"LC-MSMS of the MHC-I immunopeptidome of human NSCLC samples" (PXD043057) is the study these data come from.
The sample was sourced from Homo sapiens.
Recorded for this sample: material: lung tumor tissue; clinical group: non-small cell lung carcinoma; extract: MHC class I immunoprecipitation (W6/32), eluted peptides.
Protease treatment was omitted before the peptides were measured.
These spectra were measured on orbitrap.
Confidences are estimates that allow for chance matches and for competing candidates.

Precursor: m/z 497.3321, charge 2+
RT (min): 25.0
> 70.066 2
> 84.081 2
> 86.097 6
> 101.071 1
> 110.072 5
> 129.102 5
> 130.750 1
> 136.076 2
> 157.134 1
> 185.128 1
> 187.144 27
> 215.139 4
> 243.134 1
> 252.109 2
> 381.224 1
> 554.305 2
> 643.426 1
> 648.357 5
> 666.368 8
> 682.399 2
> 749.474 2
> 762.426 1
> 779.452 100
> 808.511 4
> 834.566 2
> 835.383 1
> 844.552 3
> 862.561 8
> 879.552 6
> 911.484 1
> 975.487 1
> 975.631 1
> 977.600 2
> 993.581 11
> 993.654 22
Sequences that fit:
* HNLKKKIL (85%)
Calculated monoisotopic mass: 992.6495 Da
Precursor error: +0.2 ppm
Species: Homo sapiens
Residues whose order the peaks leave open: H1-N2, L3-K6
Fragment assignments: K-NH3 immonium = 84.081, L/I immonium = 86.097, H immonium = 110.072, b2+ = 252.109, b6+ = 749.474, a7+ = 834.566, b7-H2O+ = 844.552, b7+ = 862.561, prec+ = 993.654